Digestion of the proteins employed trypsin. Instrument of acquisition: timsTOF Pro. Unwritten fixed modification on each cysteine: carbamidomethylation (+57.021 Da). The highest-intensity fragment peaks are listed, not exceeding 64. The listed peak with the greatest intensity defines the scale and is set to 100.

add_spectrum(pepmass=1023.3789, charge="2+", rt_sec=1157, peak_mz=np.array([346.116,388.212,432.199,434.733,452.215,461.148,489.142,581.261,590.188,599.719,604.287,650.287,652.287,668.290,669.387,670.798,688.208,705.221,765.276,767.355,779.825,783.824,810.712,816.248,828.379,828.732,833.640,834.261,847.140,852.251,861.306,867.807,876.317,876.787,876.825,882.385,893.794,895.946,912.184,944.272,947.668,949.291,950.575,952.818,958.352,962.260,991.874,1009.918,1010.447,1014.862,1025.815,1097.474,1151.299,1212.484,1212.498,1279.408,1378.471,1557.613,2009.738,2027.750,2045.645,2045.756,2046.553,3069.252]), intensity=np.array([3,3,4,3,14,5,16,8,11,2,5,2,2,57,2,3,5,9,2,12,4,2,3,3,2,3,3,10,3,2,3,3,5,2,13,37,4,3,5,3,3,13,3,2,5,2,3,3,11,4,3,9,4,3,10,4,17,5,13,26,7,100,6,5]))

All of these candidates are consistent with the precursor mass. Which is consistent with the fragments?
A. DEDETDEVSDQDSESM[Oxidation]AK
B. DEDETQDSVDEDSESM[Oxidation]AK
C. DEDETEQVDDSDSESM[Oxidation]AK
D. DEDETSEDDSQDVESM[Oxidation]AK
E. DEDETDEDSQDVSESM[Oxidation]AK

(E)
A count of matched b and y ions gives 10 for A, 7 for B, 7 for C, 6 for D and 16 for E.

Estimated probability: 99%
Ions assigned: 2045.756 (p), 668.290 (y(6)), 882.385 (y(8)), 1378.471 (b(12)), 489.142 (b(4)), 452.215 (y(4)), 949.291 (b(8)), 767.355 (y(7)), 1010.447 (y(9)), 590.188 (b(5)), 1212.498 (y(11)), 834.261 (b(7)), 705.221 (b(6)), 1097.474 (y(10)), 581.261 (y(5)), 1557.613 (y(14)), 461.148 (a(4)), 1279.408 (b(11)), 1014.862 (p-NH3²⁺), 816.248 (b(7)-H2O), 650.287 (y(6)-H2O)